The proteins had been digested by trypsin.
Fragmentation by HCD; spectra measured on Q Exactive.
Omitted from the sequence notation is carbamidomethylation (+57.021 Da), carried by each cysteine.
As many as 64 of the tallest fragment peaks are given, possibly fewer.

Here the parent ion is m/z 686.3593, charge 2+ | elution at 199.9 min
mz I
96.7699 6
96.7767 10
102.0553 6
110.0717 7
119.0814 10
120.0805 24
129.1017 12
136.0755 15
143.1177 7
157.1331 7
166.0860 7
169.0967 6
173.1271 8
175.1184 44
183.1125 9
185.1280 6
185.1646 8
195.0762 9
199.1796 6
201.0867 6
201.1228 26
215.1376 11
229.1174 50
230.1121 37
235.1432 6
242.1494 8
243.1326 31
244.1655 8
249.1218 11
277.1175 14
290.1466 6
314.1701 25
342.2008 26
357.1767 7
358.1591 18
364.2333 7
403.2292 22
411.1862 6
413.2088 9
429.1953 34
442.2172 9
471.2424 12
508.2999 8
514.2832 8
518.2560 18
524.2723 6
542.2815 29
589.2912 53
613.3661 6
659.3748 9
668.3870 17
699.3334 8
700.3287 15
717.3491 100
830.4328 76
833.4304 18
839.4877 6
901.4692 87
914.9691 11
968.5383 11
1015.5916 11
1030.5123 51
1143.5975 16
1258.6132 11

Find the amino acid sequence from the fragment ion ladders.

The precursor at m/z 686.3593 with charge 2+ has a neutral mass of 1370.704 Da.

y series, reading in from the C-terminus, initial value water plus a proton (19.018):
y1 175.1184: +156.1006 = R
y2 290.1466: +115.0282 = D
y3 403.2292: +113.0826 = L/I
y4 518.2560: +115.0268 = D
y5 589.2912: +71.0352 = A
y6 717.3491: +128.0579 = Q
y7 830.4328: +113.0837 = L/I
y8 901.4692: +71.0364 = A
y9 1030.5123: +129.0431 = E
y10 1143.5975: +113.0852 = L/I
y11 1258.6132: +115.0157 = D
Mass difference, last y ion to MH+: 113.10 = L/I

From a start of one proton (1.007), the b ions read from the N-terminal end:
b2 229.1174: +228.1101 = a gap that fits D + L/I, or E + V, or M + P (order open)
b3 342.2008: +113.0834 = L/I
b4 471.2424: +129.0416 = E
b5 542.2815: +71.0391 = A

Calculated mass 1370.704 Da; matched peptide LDLEAIQADLDR. These steps cannot tell L from I.

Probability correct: 99%
Peak identities: 175.1184 y1; 290.1466 y2; 403.2292 y3; 518.2560 y4; 589.2912 y5; 717.3491 y6; 830.4328 y7; 901.4692 y8; 1030.5123 y9; 1143.5975 y10; 1258.6132 y11; 229.1174 b2; 342.2008 b3; 471.2424 b4; 542.2815 b5; 699.3334 y6-H2O; 700.3287 y6-NH3; 524.2723 b5-H2O; 201.1228 a2; 514.2832 a5; 157.1331 int. AI-CO; 185.1280 int. AI; 201.0867 int. EA; 215.1376 int. LE-CO; 242.1494 int. IQ; 243.1326 int. LE; 314.1701 int. LEA; 358.1591 int. DLE; 429.1953 int. DLEA; 102.0553 imm E